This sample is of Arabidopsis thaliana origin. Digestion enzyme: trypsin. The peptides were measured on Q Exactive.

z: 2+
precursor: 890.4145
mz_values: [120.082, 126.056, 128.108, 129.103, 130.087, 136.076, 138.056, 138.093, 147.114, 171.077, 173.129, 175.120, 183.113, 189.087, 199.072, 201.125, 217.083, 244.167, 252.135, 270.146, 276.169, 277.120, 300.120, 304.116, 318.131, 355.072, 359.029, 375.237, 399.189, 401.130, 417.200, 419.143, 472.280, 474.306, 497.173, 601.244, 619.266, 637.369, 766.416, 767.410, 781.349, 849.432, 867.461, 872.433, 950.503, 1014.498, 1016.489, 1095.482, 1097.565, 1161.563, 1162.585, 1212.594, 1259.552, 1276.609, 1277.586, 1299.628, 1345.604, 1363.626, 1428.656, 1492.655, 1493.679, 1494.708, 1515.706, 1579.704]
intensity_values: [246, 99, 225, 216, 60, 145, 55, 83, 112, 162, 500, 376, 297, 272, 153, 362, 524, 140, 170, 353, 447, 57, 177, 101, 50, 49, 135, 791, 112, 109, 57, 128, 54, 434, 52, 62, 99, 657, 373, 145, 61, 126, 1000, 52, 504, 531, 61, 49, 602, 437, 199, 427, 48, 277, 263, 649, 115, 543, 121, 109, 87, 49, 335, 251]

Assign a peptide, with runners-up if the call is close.
VTSESDFM[Oxidation]TEYVVTR, 99%

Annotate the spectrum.
867.461 = y7; 375.237 = y3; 637.369 = y5; 1299.628 = y11-CH4SO; 1097.565 = y9-CH4SO; 1363.626 = y11; 1014.498 = y8; 217.083 = int. SE; 950.503 = y8-CH4SO; 173.129 = a2; 276.169 = y2; 1161.563 = y9; 474.306 = y4; 1212.594 = y10-CH4SO; 175.120 = y1; 766.416 = y6; 201.125 = b2; 270.146 = b3-H2O; 1515.706 = y13-CH4SO; 183.113 = b2-H2O; 189.087 = int. TS; 1579.704 = y13; 120.082 = imm F; 300.120 = int. TSE-H2O; 171.077 = int. TS-H2O; 199.072 = int. SE-H2O; 136.076 = imm Y; 419.143 = int. SESD; 1345.604 = y11-H2O; 399.189 = b4-H2O; 304.116 = int. SES; 619.266 = b6; 601.244 = b6-H2O; 781.349 = y13-H2O²⁺; 417.200 = b4; 497.173 = int. SDFM[Oxidation]; 318.131 = int. TSE

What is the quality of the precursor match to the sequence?
Error +6.3 ppm vs. calculated m/z 890.4089.

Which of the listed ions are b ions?
b2, b4 and b6.

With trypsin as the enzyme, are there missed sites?
Missed sites: 0.

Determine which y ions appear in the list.
y1, y2, y3, y4, y5, y6, y7, y8, y9, y11 and y13.